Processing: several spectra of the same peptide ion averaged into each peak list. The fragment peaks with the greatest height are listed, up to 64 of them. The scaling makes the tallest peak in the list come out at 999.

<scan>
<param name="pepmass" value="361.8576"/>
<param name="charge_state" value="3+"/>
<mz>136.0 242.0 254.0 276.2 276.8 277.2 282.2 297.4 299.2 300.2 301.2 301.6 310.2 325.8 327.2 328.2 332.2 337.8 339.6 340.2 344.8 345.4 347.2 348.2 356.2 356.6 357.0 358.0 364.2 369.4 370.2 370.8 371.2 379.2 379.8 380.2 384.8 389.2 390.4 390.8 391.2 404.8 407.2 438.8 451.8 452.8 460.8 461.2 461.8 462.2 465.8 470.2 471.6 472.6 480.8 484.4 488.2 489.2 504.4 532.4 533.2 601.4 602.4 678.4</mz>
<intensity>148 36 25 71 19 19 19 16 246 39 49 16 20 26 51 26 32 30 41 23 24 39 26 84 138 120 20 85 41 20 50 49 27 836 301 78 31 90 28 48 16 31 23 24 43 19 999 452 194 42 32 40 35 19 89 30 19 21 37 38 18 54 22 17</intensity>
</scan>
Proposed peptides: {"YYRPDLTR": 0.99}
Bond coverage: 6 of 7 | Residues the ladder does not order: T7-R8
Fragment matches: 460.8 = y(7)(2+), 379.2 = y(6)(2+), 299.2 = a(2), 136.0 = Imm-Y, 356.2 = precursor-H2O(3+), 389.2 = y(3), 348.2 = b(5)(2+), 276.2 = y(2), 601.4 = y(5), 327.2 = b(2), 504.4 = y(4), 390.4 = y(3) iso1, 602.4 = y(5) iso1

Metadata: The sample derives from Danio rerio. Fragmentation method: CID. Expect fragment mass errors of up to 0.5 m/z.